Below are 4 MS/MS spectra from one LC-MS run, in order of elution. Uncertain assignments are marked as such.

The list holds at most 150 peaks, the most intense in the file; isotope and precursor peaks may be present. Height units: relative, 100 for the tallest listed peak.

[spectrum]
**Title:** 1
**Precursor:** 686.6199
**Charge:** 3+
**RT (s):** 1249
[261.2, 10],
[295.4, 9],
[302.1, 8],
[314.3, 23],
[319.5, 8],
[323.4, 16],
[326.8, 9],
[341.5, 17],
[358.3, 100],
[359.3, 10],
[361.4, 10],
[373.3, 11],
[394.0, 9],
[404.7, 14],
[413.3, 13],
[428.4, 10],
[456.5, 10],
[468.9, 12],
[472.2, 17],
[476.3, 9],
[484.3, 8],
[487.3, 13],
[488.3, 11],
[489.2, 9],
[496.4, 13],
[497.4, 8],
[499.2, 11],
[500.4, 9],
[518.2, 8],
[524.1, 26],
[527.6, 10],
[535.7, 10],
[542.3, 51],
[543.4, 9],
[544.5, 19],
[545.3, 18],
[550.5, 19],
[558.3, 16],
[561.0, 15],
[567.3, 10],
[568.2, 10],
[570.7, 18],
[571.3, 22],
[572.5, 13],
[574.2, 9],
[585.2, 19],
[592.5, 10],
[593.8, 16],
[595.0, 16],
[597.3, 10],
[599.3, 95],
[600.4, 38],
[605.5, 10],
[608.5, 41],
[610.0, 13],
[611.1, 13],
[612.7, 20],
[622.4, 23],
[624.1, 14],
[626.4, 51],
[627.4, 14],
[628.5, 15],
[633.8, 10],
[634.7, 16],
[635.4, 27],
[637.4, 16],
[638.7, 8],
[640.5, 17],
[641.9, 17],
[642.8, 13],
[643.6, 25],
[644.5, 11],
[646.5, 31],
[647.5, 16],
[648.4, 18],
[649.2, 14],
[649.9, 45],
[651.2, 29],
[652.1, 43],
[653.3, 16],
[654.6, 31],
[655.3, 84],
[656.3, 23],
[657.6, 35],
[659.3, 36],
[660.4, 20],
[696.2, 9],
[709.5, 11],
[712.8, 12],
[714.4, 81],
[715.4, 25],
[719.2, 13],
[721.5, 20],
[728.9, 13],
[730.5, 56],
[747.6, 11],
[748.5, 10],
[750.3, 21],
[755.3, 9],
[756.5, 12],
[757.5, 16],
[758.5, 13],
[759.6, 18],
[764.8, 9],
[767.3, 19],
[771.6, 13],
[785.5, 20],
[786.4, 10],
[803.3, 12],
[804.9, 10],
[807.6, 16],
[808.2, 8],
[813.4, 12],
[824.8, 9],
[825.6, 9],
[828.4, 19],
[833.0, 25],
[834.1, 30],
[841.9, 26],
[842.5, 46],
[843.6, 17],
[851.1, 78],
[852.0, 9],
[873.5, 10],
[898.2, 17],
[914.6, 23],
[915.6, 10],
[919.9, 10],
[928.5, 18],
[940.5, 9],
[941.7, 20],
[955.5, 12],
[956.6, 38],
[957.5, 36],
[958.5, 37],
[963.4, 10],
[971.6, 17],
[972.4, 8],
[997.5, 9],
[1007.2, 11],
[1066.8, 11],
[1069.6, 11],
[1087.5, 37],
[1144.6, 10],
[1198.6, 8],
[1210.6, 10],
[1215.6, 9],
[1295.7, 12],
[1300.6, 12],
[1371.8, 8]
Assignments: 261.2: y2, 358.3: y3, 542.3: y5, 599.3: y6, 714.4: y7, 958.5: y9, 1087.5: y10, 544.5: y10²⁺, 499.2: b4, 842.5: b7, 971.6: b8, 1215.6: b10, 608.5: b10²⁺, 730.5: b12²⁺, 807.6: b14²⁺, 851.1: b15²⁺, 956.6: b17²⁺, 359.3: y3 iso1, 543.4: y5 iso1, 600.4: y6 iso1, 715.4: y7 iso1, 972.4: b8 iso1
Putative IDs:
1) [+57.0215]-KPSENNDEEDEDGPSPNK | 20%
2) KPSENNDE[+57.0215]EDEDGPSPNK | 20%
3) KPSE[+57.0215]NNDEEDEDGPSPNK | 15%
4) K[+57.0215]PSENNDEEDEDGPSPNK | 5%
Precursor neutral mass: 2056.838 Da

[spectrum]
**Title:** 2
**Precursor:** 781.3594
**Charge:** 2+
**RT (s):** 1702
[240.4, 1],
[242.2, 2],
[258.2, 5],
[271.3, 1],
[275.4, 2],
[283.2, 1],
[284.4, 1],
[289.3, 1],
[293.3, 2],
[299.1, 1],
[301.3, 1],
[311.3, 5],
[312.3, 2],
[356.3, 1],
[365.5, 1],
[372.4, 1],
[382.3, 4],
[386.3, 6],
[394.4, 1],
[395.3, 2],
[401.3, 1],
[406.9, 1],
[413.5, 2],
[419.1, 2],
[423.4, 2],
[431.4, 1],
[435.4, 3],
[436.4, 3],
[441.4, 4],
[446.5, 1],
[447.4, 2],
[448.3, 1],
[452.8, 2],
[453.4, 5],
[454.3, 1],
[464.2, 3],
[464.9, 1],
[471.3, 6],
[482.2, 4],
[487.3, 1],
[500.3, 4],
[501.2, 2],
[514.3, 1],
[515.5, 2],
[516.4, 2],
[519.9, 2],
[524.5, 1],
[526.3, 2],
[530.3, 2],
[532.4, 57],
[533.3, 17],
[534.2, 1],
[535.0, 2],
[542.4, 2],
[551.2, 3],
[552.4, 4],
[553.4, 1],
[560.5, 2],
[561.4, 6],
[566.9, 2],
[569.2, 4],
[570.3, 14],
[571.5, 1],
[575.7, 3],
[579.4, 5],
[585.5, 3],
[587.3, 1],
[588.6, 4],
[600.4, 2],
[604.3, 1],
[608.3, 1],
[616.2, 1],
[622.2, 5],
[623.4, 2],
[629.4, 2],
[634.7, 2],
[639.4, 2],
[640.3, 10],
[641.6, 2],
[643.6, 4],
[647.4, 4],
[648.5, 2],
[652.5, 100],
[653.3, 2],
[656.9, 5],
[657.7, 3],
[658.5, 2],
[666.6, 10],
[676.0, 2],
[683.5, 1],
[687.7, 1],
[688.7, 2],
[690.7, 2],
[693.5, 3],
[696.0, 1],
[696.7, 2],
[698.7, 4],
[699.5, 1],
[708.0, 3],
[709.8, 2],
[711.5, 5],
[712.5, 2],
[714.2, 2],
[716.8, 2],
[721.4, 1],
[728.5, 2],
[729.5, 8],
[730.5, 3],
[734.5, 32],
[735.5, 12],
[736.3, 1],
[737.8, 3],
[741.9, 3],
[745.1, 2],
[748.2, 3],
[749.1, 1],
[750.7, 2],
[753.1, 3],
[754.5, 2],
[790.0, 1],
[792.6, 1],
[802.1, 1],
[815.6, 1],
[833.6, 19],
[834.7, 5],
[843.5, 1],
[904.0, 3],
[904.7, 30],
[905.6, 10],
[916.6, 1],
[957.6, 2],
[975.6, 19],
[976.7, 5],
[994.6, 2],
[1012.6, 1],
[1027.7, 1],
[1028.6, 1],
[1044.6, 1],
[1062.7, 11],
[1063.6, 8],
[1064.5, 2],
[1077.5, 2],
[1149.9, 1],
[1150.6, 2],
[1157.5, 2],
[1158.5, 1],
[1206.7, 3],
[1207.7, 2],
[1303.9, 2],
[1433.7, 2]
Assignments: 435.4: y3, 532.4: y4, 647.4: y5, 734.5: y6, 833.6: y7, 904.7: y8, 975.6: y9, 1062.7: y10, 1206.7: y12, 1303.9: y13, 652.5: y13²⁺, 413.5: b4, 500.3: b5, 729.5: b8, 629.4: y5-H2O, 482.2: b5-H2O, 570.3: b6-NH3, 640.3: b7-H2O, 711.5: b8-H2O, 533.3: y4 iso1, 648.5: y5 iso1, 712.5: b8-H2O iso1, 730.5: b8 iso1, 735.5: y6 iso1, 834.7: y7 iso1, 905.6: y8 iso1, 976.7: y9 iso1, 1063.6: y10 iso1, 1207.7: y12 iso1
Putative IDs:
1) [+27.9949]-TEPGSSAAVSDPC[+57.0215]KK | 60%
2) T[+27.9949]EPGSSAAVSDPC[+57.0215]KK | 30%
Precursor neutral mass: 1560.704 Da

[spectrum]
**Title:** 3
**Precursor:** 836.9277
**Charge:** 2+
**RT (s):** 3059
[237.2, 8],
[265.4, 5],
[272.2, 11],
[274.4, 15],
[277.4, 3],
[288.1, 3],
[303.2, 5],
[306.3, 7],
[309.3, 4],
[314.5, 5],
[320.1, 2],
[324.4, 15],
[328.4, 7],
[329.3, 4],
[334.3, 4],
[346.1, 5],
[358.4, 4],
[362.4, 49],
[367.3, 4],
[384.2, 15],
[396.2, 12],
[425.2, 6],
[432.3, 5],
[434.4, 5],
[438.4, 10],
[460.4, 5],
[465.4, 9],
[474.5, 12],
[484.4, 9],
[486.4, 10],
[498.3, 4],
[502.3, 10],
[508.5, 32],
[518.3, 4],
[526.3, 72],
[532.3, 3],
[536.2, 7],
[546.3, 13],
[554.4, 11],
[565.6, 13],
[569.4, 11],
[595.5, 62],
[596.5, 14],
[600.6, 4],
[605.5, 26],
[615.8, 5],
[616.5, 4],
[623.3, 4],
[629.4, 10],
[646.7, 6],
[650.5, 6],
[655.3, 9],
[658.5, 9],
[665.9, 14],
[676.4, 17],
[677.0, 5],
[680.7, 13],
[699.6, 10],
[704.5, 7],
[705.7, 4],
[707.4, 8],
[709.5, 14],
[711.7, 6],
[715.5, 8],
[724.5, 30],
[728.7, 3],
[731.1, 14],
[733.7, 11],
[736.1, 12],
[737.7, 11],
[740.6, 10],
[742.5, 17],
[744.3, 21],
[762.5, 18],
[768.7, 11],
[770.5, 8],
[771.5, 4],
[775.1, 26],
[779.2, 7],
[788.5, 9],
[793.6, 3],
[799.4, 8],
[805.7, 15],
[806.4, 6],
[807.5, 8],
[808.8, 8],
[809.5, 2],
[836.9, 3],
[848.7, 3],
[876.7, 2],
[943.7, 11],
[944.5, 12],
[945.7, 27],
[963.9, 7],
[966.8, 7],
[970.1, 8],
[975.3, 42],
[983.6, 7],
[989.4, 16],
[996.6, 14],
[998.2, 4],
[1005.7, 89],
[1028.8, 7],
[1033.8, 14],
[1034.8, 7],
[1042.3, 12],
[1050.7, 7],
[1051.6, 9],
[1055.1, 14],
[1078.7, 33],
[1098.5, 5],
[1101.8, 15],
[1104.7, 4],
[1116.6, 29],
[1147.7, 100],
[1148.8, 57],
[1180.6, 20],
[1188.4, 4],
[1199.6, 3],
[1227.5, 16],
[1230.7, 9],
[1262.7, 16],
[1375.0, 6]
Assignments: 272.2: y2, 595.5: y5, 724.5: y6, 1147.7: y10, 1262.7: y11, 788.5: y14²⁺, 526.3: b5, 623.3: b6, 848.7: b8, 1078.7: b10, 707.4: y6-NH3, 807.5: y7-H2O, 508.5: b5-H2O, 605.5: b6-H2O, 596.5: y5 iso1, 1148.8: y10 iso1
Putative IDs:
1) PAELDPPKTEPPEPR | 99%
Modified residues: none
Molecular formula: C74H117N19O25
Monoisotopic mass: 1671.8468 Da
Taxon: Drosophila melanogaster
Precursor neutral mass: 1671.841 Da
Termini: one end was not made by the enzyme

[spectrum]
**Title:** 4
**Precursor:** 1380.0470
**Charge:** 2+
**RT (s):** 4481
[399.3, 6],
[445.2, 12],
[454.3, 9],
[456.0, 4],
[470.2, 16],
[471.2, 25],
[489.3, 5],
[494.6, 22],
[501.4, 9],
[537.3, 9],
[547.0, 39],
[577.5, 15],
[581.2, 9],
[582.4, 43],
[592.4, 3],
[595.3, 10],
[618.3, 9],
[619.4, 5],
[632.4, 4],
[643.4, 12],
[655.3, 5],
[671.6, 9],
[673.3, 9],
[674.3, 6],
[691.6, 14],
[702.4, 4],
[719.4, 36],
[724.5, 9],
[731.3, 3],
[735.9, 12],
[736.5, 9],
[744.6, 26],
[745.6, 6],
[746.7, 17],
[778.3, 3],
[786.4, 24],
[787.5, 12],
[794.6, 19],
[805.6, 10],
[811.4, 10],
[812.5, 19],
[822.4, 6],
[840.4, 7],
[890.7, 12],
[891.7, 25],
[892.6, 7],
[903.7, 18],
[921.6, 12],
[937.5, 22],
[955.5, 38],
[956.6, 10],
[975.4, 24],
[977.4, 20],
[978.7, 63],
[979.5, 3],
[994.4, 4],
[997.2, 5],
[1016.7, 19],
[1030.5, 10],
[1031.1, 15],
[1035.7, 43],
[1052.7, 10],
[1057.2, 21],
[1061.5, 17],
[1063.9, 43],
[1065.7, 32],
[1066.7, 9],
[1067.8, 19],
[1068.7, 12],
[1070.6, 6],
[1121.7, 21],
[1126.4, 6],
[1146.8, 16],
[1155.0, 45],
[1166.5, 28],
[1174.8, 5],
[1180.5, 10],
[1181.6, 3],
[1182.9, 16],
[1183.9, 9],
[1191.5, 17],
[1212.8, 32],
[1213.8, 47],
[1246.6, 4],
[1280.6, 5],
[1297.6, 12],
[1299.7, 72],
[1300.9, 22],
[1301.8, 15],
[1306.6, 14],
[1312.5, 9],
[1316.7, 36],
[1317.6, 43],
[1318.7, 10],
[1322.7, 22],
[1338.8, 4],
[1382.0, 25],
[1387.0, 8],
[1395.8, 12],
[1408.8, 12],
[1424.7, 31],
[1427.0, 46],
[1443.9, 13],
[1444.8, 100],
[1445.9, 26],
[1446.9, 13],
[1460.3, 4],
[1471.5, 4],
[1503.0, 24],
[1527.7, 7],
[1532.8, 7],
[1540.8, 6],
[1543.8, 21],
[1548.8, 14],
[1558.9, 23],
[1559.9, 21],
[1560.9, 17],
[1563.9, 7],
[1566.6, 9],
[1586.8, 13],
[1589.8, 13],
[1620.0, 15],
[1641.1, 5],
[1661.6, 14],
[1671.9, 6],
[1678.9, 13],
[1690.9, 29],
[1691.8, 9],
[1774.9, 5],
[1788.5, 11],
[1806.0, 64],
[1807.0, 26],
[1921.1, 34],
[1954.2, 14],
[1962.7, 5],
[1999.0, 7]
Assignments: 494.6: y4, 744.6: y6, 891.7: y7, 978.7: y8, 1065.7: y9, 1212.8: y10, 1443.9: y13, 1558.9: y14, 582.4: b5, 840.4: b8, 955.5: b9, 1070.6: b10, 1316.7: b12, 1540.8: y14-H2O, 1671.9: y15-H2O, 822.4: b8-H2O, 937.5: b9-H2O, 1999.0: b19-NH3, 812.5: a8, 1299.7: y11 or b12-NH3, 745.6: y6 iso1, 892.6: y7 iso1, 956.6: b9 iso1, 979.5: y8 iso1, 1066.7: y9 iso1, 1559.9: y14 iso1
Putative IDs:
1) YTDSN[+0.9840]GNSDDMDGSSFSSFYSSFIK | 45%
2) YTDSNGN[+0.9840]SDDMDGSSFSSFYSSFIK | 10%
Precursor neutral mass: 2758.079 Da

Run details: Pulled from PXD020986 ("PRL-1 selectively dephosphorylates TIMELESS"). The sample originates from Drosophila melanogaster. Experimental condition: strain: S2; material: cells, immunoprecipitated gel band. The digestion used trypsin. Acquisition: CID on LTQ Orbitrap Elite. Expect fragment mass errors of up to 0.5 m/z.